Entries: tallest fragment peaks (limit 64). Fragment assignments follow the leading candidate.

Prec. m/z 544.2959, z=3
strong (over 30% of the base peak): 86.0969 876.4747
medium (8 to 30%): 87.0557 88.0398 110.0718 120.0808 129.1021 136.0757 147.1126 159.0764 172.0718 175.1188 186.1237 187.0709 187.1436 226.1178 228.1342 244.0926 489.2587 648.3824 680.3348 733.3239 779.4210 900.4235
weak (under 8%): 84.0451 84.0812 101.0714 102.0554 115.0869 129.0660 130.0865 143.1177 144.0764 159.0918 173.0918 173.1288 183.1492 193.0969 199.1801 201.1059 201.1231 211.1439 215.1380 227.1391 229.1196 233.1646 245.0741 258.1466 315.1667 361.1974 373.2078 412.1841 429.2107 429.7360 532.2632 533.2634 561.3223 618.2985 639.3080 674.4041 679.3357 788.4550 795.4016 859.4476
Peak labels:
147.1126  y1 +K
648.3824  y5
779.4210  y6 +M
876.4747  y7 +P
172.0718  b2 +NG
429.2107  b5 +SGL
129.1021  y1-18
130.0865  y1-17
227.1391  y2-17
859.4476  y7-17
429.7360  y7-18^2+
412.1841  b5-17
639.3080  b7-17
87.0557  a1
144.0764  a2
228.1342  int(IN)
258.1466  int(SGL)
315.1667  int(GSGL)
84.0812  immonium K-17
86.0969  immonium L/I
120.0808  immonium F
Call: NGSGLINVPMTFRPK - good, 90%
PTMs: none
Error: -0.1 ppm
Intensity explained: 50%
Bonds covered: 6 of 14
Residues the ladder does not order: N1-G2, S3-L5, I6-V8, T11-P14

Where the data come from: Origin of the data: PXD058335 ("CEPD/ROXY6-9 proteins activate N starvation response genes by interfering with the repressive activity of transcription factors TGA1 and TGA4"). Derived from Arabidopsis thaliana. Conditions of this sample: strain: Col-0; material: root; treatment: biotin 150 µM, 1 h; extract: streptavidin pull-down of biotinylated proteins. The peptides come from proteins digested with trypsin. Spectra from Q Exactive HF. Fragment m/z values are singly charged equivalents where a charge could be assigned, and as recorded otherwise.